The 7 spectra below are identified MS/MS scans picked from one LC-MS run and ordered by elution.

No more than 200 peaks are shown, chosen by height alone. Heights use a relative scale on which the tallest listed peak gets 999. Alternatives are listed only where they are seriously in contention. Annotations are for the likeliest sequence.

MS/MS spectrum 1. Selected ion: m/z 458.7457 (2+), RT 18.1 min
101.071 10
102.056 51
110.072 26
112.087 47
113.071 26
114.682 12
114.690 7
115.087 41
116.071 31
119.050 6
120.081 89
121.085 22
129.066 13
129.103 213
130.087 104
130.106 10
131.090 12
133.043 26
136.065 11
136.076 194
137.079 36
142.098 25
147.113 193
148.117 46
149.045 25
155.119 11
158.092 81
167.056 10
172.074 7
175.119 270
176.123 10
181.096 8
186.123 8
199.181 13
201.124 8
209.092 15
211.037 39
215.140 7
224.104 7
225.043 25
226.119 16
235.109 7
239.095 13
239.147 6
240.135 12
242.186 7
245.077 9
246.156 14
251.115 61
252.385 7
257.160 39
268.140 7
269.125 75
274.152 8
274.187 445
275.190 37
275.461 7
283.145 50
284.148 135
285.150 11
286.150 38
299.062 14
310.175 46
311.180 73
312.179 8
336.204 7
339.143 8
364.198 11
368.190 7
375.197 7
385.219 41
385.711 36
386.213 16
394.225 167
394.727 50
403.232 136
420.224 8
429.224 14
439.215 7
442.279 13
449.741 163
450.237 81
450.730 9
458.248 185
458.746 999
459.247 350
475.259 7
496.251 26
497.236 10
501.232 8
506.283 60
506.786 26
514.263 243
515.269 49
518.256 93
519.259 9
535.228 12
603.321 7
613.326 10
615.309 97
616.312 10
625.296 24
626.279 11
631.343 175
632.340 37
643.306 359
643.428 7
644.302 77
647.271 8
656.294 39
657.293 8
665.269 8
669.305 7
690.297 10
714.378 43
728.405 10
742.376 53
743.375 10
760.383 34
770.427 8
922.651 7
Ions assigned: {"102.056": "a(1)", "112.087": "imm. R-NH3", "158.092": "y(1)-NH3", "175.119": "y(1)", "176.123": "y(1) 13C", "245.077": "int. DE", "257.160": "y(2)-NH3", "268.140": "b(2)-H2O", "269.125": "b(2)-NH3", "274.187": "y(2)", "275.190": "y(2) 13C", "286.150": "b(2)", "385.219": "y(3)-H2O", "385.711": "y(6)-NH3++", "386.213": "y(6)-NH3++ 13C", "394.225": "y(6)++", "394.727": "y(6)++ 13C", "403.232": "y(3)", "449.741": "p-H2O++", "450.237": "p-NH3++", "458.746": "p++", "459.247": "p++ 13C", "496.251": "b(4)-H2O", "497.236": "b(4)-NH3", "501.232": "y(4)-NH3", "514.263": "b(4)", "515.269": "b(4) 13C", "518.256": "y(4)", "519.259": "y(4) 13C", "613.326": "y(5)-H2O", "615.309": "a(5)", "616.312": "a(5) 13C", "625.296": "b(5)-H2O", "626.279": "b(5)-NH3", "631.343": "y(5)", "632.340": "y(5) 13C", "643.306": "b(5)", "714.378": "a(6)", "742.376": "b(6)", "743.375": "b(6) 13C"}
Leading candidate: ERLDEVR [confident, 99%]
Protein match: Glutamate--tRNA ligase (gltX, Q18CD6)

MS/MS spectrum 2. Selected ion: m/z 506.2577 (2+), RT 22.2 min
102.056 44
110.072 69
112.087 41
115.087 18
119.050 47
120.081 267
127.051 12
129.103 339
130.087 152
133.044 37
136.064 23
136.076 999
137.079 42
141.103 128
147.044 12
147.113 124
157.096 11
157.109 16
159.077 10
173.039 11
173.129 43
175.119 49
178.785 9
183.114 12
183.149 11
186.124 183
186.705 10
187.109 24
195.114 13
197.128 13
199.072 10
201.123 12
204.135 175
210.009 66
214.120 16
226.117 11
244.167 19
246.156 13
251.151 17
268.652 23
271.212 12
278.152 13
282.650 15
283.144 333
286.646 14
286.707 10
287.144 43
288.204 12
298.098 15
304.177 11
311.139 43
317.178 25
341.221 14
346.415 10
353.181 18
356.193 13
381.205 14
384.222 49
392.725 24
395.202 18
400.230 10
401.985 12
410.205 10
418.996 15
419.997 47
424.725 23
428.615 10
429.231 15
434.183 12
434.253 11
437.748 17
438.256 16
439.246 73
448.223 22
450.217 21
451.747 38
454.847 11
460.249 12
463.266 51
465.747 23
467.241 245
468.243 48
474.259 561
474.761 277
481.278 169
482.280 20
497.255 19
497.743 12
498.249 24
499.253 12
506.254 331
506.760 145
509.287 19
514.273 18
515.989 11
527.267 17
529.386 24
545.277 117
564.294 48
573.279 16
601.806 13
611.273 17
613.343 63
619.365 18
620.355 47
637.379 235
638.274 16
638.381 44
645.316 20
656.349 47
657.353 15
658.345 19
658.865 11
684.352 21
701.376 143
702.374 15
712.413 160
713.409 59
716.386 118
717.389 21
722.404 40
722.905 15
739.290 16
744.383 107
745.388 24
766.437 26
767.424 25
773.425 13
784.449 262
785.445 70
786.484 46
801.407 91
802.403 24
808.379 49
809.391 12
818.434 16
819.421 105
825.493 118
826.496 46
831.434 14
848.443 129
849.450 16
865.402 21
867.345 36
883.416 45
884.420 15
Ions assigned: {"112.087": "imm. R-NH3", "120.081": "imm. F", "129.103": "y(1)-H2O", "130.087": "y(1)-NH3", "136.076": "imm. Y", "137.079": "imm. Y 13C", "147.113": "y(1)", "186.124": "y(2)-H2O", "187.109": "y(2)-NH3", "195.114": "int. PP", "204.135": "y(2)", "282.650": "b(4)++", "283.144": "a(2)", "304.177": "int. FR", "311.139": "b(2)", "384.222": "y(4)-CH4SO", "392.725": "y(7)-CH4SO++", "424.725": "y(7)++", "439.246": "a(3)", "448.223": "y(4)", "450.217": "b(3)-NH3", "467.241": "b(3)", "468.243": "b(3) 13C", "474.259": "p-CH4SO++", "474.761": "p-CH4SO++ 13C", "481.278": "y(5)-CH4SO", "482.280": "y(5)-CH4SO 13C", "497.255": "p-H2O++", "497.743": "p-NH3++", "498.249": "int. RPPM(+15.99)", "499.253": "int. RPPM(+15.99) 13C", "545.277": "y(5)", "564.294": "b(4)", "637.379": "y(6)-CH4SO", "638.381": "y(6)-CH4SO 13C", "684.352": "y(6)-NH3", "701.376": "y(6)", "702.374": "y(6) 13C", "744.383": "b(6)-CH4SO", "745.388": "b(6)-CH4SO 13C", "784.449": "y(7)-CH4SO", "785.445": "y(7)-CH4SO 13C", "801.407": "b(7)-CH4SO", "802.403": "b(7)-CH4SO 13C", "808.379": "b(6)", "848.443": "y(7)", "849.450": "y(7) 13C", "865.402": "b(7)"}
Leading candidate: YFRPPM(+15.99)GK [confident, 99%]
Protein match: Delta-lactam-biosynthetic de-N-acteylase (CD630_14300, Q18BV2)

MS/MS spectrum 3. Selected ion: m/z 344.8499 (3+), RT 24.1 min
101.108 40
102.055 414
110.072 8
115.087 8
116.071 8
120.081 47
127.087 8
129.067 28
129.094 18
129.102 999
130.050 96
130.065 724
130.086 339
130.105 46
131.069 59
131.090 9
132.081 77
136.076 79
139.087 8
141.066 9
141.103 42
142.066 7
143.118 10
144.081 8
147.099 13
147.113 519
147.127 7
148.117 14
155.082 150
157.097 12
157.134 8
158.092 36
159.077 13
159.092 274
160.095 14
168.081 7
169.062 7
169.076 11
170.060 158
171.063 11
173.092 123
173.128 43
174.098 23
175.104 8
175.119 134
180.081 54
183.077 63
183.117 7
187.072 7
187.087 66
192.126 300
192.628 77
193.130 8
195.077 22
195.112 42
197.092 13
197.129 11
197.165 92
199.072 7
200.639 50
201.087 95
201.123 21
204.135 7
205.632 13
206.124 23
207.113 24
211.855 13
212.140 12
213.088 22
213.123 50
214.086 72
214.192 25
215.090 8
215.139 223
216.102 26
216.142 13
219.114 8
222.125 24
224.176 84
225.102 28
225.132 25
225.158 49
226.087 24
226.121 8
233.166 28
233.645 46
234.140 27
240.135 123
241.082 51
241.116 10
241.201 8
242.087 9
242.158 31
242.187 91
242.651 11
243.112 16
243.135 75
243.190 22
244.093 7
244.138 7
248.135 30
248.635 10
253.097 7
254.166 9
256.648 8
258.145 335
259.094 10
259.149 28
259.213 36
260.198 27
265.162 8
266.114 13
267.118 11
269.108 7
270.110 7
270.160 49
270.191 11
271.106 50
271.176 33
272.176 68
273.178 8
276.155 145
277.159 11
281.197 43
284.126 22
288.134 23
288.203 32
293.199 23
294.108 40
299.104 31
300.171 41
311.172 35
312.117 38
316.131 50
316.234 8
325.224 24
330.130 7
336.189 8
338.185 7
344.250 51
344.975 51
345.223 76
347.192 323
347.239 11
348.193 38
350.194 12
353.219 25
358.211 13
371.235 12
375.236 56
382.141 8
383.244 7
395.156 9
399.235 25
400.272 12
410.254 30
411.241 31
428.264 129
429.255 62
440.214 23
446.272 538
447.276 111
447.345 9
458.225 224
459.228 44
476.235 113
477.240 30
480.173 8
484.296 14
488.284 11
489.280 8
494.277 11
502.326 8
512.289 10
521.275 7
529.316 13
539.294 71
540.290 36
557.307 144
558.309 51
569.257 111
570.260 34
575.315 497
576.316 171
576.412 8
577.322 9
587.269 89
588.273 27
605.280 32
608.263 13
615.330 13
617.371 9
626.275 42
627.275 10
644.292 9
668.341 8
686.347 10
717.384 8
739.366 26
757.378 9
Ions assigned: {"101.108": "a(1)", "102.055": "imm. E", "129.102": "y(1)-H2O", "130.065": "y(2)-NH3++", "130.086": "y(1)-NH3", "131.090": "y(1)-NH3 13C", "147.113": "y(1)", "148.117": "y(1) 13C", "159.092": "imm. W", "160.095": "imm. W 13C", "174.098": "y(3)++", "205.632": "b(3)-H2O++", "206.124": "b(3)-NH3++", "214.192": "a(2)", "224.176": "b(2)-H2O", "225.158": "b(2)-NH3", "242.187": "b(2)", "258.145": "y(2)-H2O", "259.149": "y(2)-H2O 13C", "276.155": "y(2)", "277.159": "y(2) 13C", "312.117": "int. EEA-H2O", "330.130": "int. EEA", "347.192": "y(3)", "348.193": "y(3) 13C", "400.272": "a(3)", "410.254": "b(3)-H2O", "411.241": "b(3)-NH3", "428.264": "b(3)", "458.225": "y(4)-H2O", "459.228": "y(4)-H2O 13C", "476.235": "y(4)", "477.240": "y(4) 13C", "529.316": "a(4)", "539.294": "b(4)-H2O", "557.307": "b(4)", "558.309": "b(4) 13C", "587.269": "y(5)-H2O", "588.273": "y(5)-H2O 13C", "605.280": "y(5)", "668.341": "b(5)-H2O", "686.347": "b(5)", "739.366": "b(6)-H2O", "757.378": "b(6)"}
Leading candidate: KLWEEAEK [confident, 99%]
Protein match: Uncharacterized protein (CD630_15810, Q186D6)

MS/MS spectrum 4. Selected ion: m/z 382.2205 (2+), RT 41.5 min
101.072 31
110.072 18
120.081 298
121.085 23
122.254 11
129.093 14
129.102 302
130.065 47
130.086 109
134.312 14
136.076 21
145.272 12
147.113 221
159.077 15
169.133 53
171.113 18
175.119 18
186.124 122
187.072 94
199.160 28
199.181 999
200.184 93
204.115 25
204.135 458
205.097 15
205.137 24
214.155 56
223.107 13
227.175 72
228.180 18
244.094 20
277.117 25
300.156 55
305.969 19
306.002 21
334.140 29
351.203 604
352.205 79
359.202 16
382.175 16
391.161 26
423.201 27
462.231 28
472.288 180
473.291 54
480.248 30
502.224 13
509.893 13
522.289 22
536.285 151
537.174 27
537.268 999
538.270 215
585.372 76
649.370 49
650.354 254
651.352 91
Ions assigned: {"120.081": "imm. F", "121.085": "imm. F 13C", "129.102": "y(1)-H2O", "130.086": "y(1)-NH3", "147.113": "y(1)", "159.077": "int. GE-CO", "171.113": "int. IG", "186.124": "y(2)-H2O", "187.072": "int. GE", "199.181": "a(2)", "200.184": "a(2) 13C", "204.135": "y(2)", "205.097": "int. FG", "205.137": "y(2) 13C", "227.175": "b(2)", "228.180": "b(2) 13C", "277.117": "int. EF", "300.156": "int. IGE", "334.140": "int. GEF", "351.203": "y(3)", "352.205": "y(3) 13C", "391.161": "int. GEFG", "462.231": "y(4)-H2O", "480.248": "y(4)", "537.268": "y(5)", "538.270": "y(5) 13C", "650.354": "y(6)", "651.352": "y(6) 13C"}
Leading candidate: LIGEFGK [confident, 99%]
Protein match: 6-phospho-beta-glucosidase (CD630_13380, Q18BK1)

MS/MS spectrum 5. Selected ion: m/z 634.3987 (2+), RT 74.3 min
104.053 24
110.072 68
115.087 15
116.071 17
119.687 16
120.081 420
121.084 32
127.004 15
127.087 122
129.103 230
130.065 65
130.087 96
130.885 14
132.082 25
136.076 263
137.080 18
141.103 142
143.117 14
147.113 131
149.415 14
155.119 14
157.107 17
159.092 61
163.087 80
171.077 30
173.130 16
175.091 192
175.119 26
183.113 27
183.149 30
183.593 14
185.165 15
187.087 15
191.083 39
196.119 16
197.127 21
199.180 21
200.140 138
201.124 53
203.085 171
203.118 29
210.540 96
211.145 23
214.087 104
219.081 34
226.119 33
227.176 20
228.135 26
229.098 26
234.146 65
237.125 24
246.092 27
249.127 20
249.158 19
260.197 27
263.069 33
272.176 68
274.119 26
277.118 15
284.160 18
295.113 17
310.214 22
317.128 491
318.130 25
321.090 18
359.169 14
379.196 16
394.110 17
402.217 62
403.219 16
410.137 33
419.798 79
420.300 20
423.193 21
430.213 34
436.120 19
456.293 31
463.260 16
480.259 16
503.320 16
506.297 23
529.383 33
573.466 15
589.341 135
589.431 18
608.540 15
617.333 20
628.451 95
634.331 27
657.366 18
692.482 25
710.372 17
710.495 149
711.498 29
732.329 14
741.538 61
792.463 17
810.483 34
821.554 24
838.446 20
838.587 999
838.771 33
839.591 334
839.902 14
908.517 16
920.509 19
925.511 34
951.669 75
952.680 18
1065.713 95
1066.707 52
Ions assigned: {"104.053": "imm. M", "129.103": "y(1)-H2O", "130.087": "y(1)-NH3", "147.113": "y(1)", "175.091": "a(2)", "183.149": "int. LP-CO", "199.180": "int. II-CO", "200.140": "int. NL-CO", "203.085": "b(2)", "211.145": "int. LP", "227.176": "int. II", "228.135": "int. NL", "246.092": "int. MN", "310.214": "int. PLV", "317.128": "b(3)", "318.130": "b(3) 13C", "402.217": "a(4)", "403.219": "a(4) 13C", "419.798": "y(7)++", "420.300": "y(7)++ 13C", "430.213": "b(4)", "529.383": "y(4)", "628.451": "y(5)", "692.482": "int. PLVIIR", "741.538": "y(6)", "821.554": "y(7)-NH3", "838.587": "y(7)", "839.591": "y(7) 13C", "951.669": "y(8)", "952.680": "y(8) 13C", "1065.713": "y(9)"}
Leading candidate: AMNLPLVIIRK [confident, 99%]
Protein match: Transcriptional regulator, Purine operon repressor (purR, Q181B6)

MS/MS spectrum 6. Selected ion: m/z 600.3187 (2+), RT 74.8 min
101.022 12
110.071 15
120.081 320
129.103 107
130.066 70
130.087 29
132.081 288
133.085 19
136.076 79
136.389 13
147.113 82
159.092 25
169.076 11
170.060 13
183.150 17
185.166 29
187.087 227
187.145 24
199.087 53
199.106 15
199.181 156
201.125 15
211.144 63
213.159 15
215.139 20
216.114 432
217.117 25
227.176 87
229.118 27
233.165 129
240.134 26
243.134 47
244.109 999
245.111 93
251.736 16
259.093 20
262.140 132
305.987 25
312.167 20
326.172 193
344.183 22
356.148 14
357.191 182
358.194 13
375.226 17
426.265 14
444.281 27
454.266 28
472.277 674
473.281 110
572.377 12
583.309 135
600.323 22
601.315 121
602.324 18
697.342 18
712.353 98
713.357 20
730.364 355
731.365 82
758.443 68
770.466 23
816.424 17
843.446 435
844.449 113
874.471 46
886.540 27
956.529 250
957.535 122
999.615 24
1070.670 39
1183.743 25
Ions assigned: {"129.103": "y(1)-H2O", "130.087": "y(1)-NH3", "147.113": "y(1)", "159.092": "imm. W", "183.150": "int. PL-CO", "199.181": "int. LI-CO", "201.125": "int. LD-CO", "211.144": "int. PL", "215.139": "int. IE-CO", "216.114": "a(2)", "217.117": "a(2) 13C", "227.176": "int. LI", "229.118": "int. LD", "243.134": "int. IE", "244.109": "b(2)", "245.111": "b(2) 13C", "259.093": "int. EE", "262.140": "y(2)", "326.172": "int. PLD", "356.148": "int. EEP", "357.191": "b(3)", "358.194": "b(3) 13C", "375.226": "y(3)", "454.266": "y(4)-H2O", "472.277": "y(4)", "473.281": "y(4) 13C", "583.309": "y(5)-H2O", "600.323": "p++", "712.353": "y(6)-H2O", "713.357": "y(6)-H2O 13C", "730.364": "y(6)", "731.365": "y(6) 13C", "843.446": "y(7)", "844.449": "y(7) 13C", "956.529": "y(8)", "957.535": "y(8) 13C"}
Leading candidate: GWLIEEPLDK [confident, 99%]
Protein match: Transcriptional regulator, HTH-type (CD630_21650, Q185V4)

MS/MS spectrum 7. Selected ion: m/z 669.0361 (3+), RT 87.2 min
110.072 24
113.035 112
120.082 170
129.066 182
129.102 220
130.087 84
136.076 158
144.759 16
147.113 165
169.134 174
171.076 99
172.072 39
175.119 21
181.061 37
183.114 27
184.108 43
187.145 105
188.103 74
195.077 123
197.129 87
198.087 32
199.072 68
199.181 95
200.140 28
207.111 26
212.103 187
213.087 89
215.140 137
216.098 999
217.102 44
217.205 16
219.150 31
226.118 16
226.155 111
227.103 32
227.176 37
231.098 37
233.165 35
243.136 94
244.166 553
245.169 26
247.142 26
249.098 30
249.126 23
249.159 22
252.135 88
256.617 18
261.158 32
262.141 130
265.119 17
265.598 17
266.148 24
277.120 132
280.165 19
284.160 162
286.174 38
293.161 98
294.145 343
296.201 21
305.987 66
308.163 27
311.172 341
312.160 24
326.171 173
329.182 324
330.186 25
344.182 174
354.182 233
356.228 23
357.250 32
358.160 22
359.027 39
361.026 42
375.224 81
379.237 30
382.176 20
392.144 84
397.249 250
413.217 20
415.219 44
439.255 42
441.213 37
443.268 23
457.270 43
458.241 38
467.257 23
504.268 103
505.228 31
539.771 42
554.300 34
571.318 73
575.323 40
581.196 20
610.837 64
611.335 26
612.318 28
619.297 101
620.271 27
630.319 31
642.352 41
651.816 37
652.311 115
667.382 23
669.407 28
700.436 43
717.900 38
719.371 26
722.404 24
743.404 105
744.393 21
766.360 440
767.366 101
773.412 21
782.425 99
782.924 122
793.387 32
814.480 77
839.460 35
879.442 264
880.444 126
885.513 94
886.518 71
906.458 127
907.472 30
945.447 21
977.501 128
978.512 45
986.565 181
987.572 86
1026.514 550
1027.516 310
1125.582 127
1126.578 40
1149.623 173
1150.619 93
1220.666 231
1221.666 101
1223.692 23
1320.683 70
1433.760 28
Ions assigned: {"129.102": "y(1)-H2O", "130.087": "y(1)-NH3", "136.076": "imm. Y", "147.113": "y(1)", "188.103": "a(2)", "198.087": "b(2)-H2O", "199.072": "b(2)-NH3", "216.098": "b(2)", "217.102": "b(2) 13C", "226.155": "y(2)-H2O", "244.166": "y(2)", "245.169": "y(2) 13C", "286.174": "int. TIA", "311.172": "b(3)-H2O", "312.160": "b(3)-NH3", "326.171": "int. IET-H2O", "329.182": "b(3)", "330.186": "b(3) 13C", "344.182": "int. IET", "356.228": "int. NKI", "357.250": "y(3)", "415.219": "int. ETIA", "457.270": "int. LIET", "575.323": "y(10)++", "610.837": "y(11)++", "611.335": "y(11)++ 13C", "667.382": "y(12)++", "700.436": "y(6)", "717.900": "y(13)++", "773.412": "y(14)-H2O++", "782.425": "y(14)++", "782.924": "y(14)++ 13C", "814.480": "y(7)", "839.460": "b(8)-NH3", "885.513": "y(8)", "886.518": "y(8) 13C", "986.565": "y(9)", "987.572": "y(9) 13C", "1149.623": "y(10)", "1150.619": "y(10) 13C", "1220.666": "y(11)", "1221.666": "y(11) 13C"}
Leading candidate: TNLIETIAYTANTNKIPK [confident, 99%]
Protein match: Elongation factor G (EF-G) (fusA1, Q18CA6)

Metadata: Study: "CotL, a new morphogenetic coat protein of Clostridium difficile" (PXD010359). Sample from Clostridioides difficile 630. The study characterises CotL, a spore coat protein of Clostridioides difficile needed for assembly of the spore coat and exosporium. Shotgun proteomics of purified spores was used to identify spore proteins. Only one run, from strain 630 spores, is deposited here. Proteins were digested with trypsin. Data were collected with HCD fragmentation on Q Exactive HF.